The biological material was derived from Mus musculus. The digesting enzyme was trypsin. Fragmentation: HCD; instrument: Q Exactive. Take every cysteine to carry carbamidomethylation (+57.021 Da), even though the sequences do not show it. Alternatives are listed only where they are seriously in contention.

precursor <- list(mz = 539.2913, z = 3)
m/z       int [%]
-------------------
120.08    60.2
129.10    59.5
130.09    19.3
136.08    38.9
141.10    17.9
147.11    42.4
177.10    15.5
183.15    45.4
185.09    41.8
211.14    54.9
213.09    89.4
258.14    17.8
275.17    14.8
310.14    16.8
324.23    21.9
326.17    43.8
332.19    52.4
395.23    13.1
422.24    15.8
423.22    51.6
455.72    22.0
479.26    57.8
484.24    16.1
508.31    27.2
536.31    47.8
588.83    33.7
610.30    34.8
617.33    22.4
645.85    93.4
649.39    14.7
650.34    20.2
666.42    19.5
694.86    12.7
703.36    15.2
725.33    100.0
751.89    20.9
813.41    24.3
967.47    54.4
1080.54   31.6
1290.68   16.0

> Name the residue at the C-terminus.
Residue: lysine (K).

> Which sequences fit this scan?
LPDPLLK[GG]DMFGQK
How sure: very likely
Alternative assignments: -

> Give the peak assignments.
147.11 -> y1 | 275.17 -> y2 | 332.19 -> y3 | 479.26 -> y4 | 610.30 -> y5 | 725.33 -> y6 | 967.47 -> y7 | 484.24 -> y7^2 | 1080.54 -> y8 | 1290.68 -> y10 | 645.85 -> y10^2 | 703.36 -> y11^2 | 751.89 -> y12^2 | 211.14 -> b2 | 326.17 -> b3 | 423.22 -> b4 | 536.31 -> b5 | 649.39 -> b6 | 129.10 -> y1-H2O | 130.09 -> y1-NH3 | 258.14 -> y2-NH3 | 183.15 -> a2 | 395.23 -> a4 | 508.31 -> a5 | 185.09 -> PD-CO internal | 213.09 -> PD internal | 310.14 -> PDP internal | 324.23 -> PLL internal | 120.08 -> imm F

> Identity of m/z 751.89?
The ion y12^2 gives the peak at m/z 751.89; it corresponds to the last 12 residues (PDPLLKDMFGQK), charge 2+.

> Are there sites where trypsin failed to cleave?
The peptide contains none.